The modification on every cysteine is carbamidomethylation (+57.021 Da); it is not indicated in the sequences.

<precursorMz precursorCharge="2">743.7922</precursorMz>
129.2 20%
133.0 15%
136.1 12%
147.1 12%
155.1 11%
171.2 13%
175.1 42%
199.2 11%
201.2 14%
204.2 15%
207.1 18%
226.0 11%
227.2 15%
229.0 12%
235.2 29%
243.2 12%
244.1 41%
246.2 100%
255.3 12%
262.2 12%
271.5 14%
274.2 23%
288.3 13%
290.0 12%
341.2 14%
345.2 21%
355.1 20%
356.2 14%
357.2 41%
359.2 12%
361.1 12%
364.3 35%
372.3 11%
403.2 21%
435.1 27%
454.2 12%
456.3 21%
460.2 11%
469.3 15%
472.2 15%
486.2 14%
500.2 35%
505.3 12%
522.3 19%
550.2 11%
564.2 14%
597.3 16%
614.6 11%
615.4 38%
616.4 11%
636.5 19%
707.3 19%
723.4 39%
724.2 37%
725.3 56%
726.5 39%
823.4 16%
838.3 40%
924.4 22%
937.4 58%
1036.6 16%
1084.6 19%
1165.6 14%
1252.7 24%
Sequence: CLECTVCEACGK [0.99]
PTMs: only the fixed ones
Chemical formula: C56H95N17O22S4
Monoisotopic mass: 1485.5720 Da
Matched intensity: 24%
Taxon: Homo sapiens
Measured neutral mass: 1485.570 Da
Order taken from the database: C1-L2, V6-C7
Peak identities:
a(1)	133.0
y(1)	147.1
y(2)	204.2
a(2)	246.2
b(2)	274.2
y(3)	364.3
b(3)	403.2
y(4)	435.1
y(5)	564.2
y(6)-NH3	707.3
y(7)	823.4
y(8)	924.4
y(9)	1084.6

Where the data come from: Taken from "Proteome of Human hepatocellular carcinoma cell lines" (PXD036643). organism=Homo sapiens. Sample details: run type: fraction series; strain: HCCLM3; material: cultured cells; health: hepatocellular carcinoma; medium: DMEM with 10% fetal bovine serum; extract: whole-cell lysate tryptic peptides, high-pH reversed-phase fractionated; fraction: 2. Protein digestion was performed with trypsin. Instrument and fragmentation method: Q Exactive HF, HCD. Fragment tolerance: 0.5 m/z.